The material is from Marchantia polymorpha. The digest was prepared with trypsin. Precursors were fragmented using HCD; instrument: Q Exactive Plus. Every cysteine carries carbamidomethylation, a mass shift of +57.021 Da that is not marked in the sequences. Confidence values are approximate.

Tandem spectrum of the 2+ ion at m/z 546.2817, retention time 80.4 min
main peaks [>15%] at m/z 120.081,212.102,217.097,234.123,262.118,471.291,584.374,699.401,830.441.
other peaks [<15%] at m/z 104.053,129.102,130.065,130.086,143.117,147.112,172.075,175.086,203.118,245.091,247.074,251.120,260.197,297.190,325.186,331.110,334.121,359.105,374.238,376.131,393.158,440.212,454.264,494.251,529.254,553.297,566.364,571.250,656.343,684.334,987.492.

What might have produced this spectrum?
NFMDLPNIK (very high)

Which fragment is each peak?
104.053 is immonium M, 120.081 is immonium F, 129.102 is y1-H2O, 130.086 is y1-NH3, 147.112 is y1, 212.102 is internal-PN, 234.123 is a2, 245.091 is b2-NH3, 247.074 is internal-MD, 260.197 is y2, 262.118 is b2, 325.186 is internal-LPN, 374.238 is y3, 376.131 is b3-NH3, 393.158 is b3, 440.212 is internal-DLPN, 454.264 is y4-NH3, 471.291 is y4, 584.374 is y5, 699.401 is y6, 830.441 is y7